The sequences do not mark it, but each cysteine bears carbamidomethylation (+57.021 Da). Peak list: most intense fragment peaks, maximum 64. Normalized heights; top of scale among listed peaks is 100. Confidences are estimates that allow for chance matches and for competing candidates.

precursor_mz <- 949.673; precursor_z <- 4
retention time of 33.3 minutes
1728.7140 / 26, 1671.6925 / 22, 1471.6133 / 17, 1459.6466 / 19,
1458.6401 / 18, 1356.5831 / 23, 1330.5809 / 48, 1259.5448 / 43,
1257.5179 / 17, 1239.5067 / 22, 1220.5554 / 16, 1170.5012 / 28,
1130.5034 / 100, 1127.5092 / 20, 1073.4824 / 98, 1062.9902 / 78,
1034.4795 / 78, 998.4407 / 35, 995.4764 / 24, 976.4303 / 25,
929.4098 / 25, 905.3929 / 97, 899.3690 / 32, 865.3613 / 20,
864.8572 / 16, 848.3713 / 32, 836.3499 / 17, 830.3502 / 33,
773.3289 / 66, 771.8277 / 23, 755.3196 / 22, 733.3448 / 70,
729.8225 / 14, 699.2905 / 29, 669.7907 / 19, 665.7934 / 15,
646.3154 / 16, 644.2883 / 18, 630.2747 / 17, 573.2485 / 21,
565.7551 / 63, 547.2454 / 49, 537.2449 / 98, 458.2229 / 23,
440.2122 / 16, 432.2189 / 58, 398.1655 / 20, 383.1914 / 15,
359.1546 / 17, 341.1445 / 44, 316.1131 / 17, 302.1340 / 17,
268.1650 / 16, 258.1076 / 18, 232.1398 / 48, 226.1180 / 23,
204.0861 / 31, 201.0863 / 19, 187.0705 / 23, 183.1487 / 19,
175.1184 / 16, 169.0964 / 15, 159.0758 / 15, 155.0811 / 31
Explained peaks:
- int(GP), 155.0811
- int(DA-CO), 159.0758
- int(PA), 169.0964
- y1, 175.1184
- int(DA), 187.0705
- int(AE), 201.0863
- int(GPA), 226.1180
- y2, 232.1398
- int(AEG), 258.1076
- int(GPL), 268.1650
- int(DSV), 302.1340
- int(DAE), 316.1131
- b4-H2O, 341.1445
- b4, 359.1546
- int(PLGD), 383.1914
- y4, 432.2189
- b5-H2O, 440.2122
- b5, 458.2229
- y11(2+), 537.2449
- y5, 547.2454
- y12(2+), 565.7551
- b6, 573.2485
- y13(2+), 630.2747
- b7, 644.2883
- y6, 646.3154
- y14(2+), 665.7934
- y15(2+), 729.8225
- y7, 733.3448
- b8-H2O, 755.3196
- b8, 773.3289
- b9, 830.3502
- y8, 848.3713
- y9, 905.3929
- y19(2+), 929.4098
- y10, 976.4303
- b11, 998.4407
- y21(2+), 1034.4795
- y22(2+), 1062.9902
- y11, 1073.4824
- y23(2+), 1127.5092
- y12, 1130.5034
- b14-H2O, 1239.5067
- b14, 1257.5179
- y13, 1259.5448
- y14, 1330.5809
- b15, 1356.5831
- y15, 1458.6401
- y15 isotope, 1459.6466
- b16, 1471.6133
- b18, 1671.6925
- b19, 1728.7140
Suggested sequence: VGDSVDAEGPAGDSVDAEGPLGDNIQAEGPAGDSVDAEGR (0.99)
Mods: none
Molecular formula: C153H239N45O68
Monoisotopic mass: 3794.6627 Da
Intensity explained: 86%
Bonds covered: 28 of 39
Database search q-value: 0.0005

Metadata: Digestion was done with trypsin. Acquired with HCD fragmentation.